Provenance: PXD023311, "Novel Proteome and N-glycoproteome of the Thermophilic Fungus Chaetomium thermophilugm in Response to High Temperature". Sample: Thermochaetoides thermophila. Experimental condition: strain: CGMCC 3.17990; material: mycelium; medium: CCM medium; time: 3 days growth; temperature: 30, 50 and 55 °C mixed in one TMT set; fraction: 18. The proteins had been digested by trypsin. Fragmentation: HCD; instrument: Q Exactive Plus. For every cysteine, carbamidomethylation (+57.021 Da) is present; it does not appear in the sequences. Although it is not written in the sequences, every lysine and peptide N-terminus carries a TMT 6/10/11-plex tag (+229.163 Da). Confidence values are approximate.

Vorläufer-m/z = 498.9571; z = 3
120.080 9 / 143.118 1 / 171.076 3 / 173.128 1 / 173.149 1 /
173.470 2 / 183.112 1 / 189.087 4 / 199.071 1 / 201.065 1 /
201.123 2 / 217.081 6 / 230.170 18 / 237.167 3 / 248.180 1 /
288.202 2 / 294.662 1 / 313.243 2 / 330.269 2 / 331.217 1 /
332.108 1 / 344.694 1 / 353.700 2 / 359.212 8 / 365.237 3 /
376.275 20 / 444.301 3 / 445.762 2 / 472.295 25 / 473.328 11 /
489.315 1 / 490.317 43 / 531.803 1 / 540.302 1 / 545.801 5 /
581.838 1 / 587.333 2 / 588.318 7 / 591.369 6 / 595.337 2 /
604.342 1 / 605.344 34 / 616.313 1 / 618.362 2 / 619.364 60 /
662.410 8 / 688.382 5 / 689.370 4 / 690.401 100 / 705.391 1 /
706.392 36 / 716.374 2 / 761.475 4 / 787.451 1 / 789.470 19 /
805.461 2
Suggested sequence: ELFAVTDNK (confidence 0.99)
Mods: only the fixed ones
Formula: C62[13C]8H113N13[15N]2O20
Share of listed intensity explained: 89%
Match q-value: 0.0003
Protein match: DUF1348-domain-containing protein (CTHT_0014350, G0S1P6)
Location: 77-85
Protein's organism: Chaetomium thermophilum
Residues whose order the peaks leave open: none
Ions assigned: 120.080 [F immonium]; 173.128 [internal VT-CO]; 183.112 [internal VT-H2O]; 189.087 [internal TD-CO]; 199.071 [internal TD-H2O]; 201.123 [internal VT]; 217.081 [internal TD]; 230.170 [cleaved tag]; 294.662 [y3-NH3++]; 331.217 [a1]; 344.694 [y4-H2O++]; 353.700 [y4++]; 359.212 [b1]; 376.275 [y1]; 444.301 [a2]; 472.295 [b2]; 490.317 [y2]; 587.333 [y3-H2O]; 588.318 [y3-NH3]; 591.369 [a3]; 605.344 [y3]; 619.364 [b3]; 662.410 [a4]; 688.382 [y4-H2O]; 689.370 [y4-NH3]; 690.401 [b4]; 706.392 [y4]; 761.475 [a5]; 787.451 [y5-H2O]; 789.470 [b5]; 805.461 [y5]